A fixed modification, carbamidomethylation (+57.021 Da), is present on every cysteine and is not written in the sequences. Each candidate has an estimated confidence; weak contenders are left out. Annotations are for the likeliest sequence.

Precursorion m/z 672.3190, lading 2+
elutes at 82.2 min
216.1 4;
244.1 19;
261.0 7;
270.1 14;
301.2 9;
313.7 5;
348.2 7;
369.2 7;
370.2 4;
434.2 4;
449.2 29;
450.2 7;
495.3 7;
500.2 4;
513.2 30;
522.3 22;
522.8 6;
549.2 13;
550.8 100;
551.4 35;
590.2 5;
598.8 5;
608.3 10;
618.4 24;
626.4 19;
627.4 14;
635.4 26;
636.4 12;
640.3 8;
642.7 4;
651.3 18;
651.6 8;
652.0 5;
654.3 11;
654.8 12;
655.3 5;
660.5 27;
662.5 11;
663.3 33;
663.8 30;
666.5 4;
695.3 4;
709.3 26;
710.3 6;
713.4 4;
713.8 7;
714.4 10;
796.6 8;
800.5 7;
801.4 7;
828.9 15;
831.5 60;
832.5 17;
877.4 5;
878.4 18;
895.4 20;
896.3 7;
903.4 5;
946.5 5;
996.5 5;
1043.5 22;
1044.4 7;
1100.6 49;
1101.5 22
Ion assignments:
ion	m/z
a2	216.1
b2	244.1
y2	261.0
b3	301.2
y3	348.2
y4	449.2
y4 isotope	450.2
b5-H2O	495.3
b5	513.2
y9^2	522.3
y10^2	550.8
y5	635.4
y5 isotope	636.4
prec-H2O^2	663.3
b7	709.3
b7 isotope	710.3
y7	831.5
y7 isotope	832.5
b8-H2O	877.4
b8	895.4
b8 isotope	896.3
y8	946.5
b9	996.5
y9	1043.5
y9 isotope	1044.4
y10	1100.6
y10 isotope	1101.5
Peptide: GWGPDPVWTSNK
Certainty: very high
Modified residues: none; Molecular formula: C62H86N16O18; Error: -5.3 ppm; Source protein: FAD-binding FR-type domain-containing protein (AB1Y20_022944, A0AB34JF99); Position in protein: 38-49; Organism: Prymnesium parvum; Precursor neutral mass: 1342.623 Da

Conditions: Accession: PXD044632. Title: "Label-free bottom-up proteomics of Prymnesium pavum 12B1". The specimen is from Prymnesium parvum. Sample details: strain: 12B1; material: lyophilized cell pellet; extract: tryptic peptides (urea/SDS lysate). Digested with trypsin. The mass spectrometer used was Orbitrap Fusion, with CID as the fragmentation method. Fragment m/z values are accurate only to about 0.5.